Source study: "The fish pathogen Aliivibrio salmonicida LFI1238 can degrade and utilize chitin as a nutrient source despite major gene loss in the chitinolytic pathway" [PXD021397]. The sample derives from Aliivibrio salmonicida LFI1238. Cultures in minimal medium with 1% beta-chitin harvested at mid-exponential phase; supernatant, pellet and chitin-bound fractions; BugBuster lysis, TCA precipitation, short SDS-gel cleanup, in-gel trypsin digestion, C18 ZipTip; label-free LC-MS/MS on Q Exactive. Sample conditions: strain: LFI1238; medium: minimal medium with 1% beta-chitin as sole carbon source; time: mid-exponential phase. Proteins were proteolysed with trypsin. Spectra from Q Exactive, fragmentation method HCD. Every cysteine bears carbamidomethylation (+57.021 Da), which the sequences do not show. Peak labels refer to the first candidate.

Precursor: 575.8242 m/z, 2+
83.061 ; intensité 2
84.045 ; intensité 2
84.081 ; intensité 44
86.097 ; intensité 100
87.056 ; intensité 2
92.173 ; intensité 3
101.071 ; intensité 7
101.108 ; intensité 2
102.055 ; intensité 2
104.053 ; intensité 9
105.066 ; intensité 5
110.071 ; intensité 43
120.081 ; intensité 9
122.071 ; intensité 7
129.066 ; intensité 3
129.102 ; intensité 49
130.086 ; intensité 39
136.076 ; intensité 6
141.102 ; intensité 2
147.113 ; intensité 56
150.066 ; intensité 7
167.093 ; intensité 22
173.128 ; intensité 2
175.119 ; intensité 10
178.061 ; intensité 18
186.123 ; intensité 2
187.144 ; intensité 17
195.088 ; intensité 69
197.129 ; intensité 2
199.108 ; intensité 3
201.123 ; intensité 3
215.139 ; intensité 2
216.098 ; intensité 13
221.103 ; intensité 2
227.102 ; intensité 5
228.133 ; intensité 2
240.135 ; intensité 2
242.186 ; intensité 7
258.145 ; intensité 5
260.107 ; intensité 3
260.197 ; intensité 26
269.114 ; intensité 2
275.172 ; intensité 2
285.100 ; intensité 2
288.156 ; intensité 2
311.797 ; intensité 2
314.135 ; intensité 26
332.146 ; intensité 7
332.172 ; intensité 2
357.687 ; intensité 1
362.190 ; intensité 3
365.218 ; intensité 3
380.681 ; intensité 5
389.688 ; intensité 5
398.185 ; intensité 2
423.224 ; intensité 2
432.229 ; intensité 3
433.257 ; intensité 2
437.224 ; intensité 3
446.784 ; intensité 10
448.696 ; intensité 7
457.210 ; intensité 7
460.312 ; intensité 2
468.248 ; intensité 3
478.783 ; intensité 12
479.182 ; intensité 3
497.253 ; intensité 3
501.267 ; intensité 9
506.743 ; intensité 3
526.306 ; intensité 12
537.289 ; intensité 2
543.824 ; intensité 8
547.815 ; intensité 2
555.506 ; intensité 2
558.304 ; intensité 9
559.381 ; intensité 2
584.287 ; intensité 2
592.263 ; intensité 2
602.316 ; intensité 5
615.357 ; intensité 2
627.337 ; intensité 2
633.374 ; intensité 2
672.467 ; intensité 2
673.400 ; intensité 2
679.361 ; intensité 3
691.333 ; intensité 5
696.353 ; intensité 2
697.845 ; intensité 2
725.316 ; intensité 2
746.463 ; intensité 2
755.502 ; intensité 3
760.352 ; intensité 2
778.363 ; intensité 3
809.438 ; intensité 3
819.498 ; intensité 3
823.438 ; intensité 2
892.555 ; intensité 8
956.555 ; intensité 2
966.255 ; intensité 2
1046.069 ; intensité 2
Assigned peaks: 147.113 (y1 +K), 260.197 (y2 +I), 460.312 (y4 +SI), 559.381 (y5 +V), 672.467 (y6 +L), 819.498 (y7 +M(ox)), 956.555 (y8 +H), 478.783 (y8++), 195.088 (b2 +GH), 332.146 (b3 +H), 479.182 (b4 +M(ox)), 592.263 (b5 +L), 691.333 (b6 +V), 778.363 (b7 +S), 389.688 (b7++), 129.102 (y1-H2O), 130.086 (y1-NH3), 242.186 (y2-H2O), 755.502 (y7-CH4SO), 892.555 (y8-CH4SO), 446.784 (y8-CH4SO++), 314.135 (b3-H2O), 627.337 (b6-CH4SO), 760.352 (b7-H2O), 380.681 (b7-H2O++), 437.224 (b8-H2O++), 167.093 (a2), 543.824 (precursor-CH4SO++), 173.128 (internal SI-CO), 201.123 (internal SI), 285.100 (internal HM(ox)), 398.185 (internal HM(ox)L), 497.253 (internal HM(ox)LV), 84.081 (imm K-NH3), 86.097 (imm L/I), 101.108 (imm K), 104.053 (imm M), 110.071 (imm H)
Leading candidate: GHHM(ox)LVSIIK
Probability: 0.99
Also possible: none close
Formula: C51H87N15O13S
Matched intensity: 70%
Cleavages seen: 8 of 9
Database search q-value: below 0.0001
Species: Aliivibrio salmonicida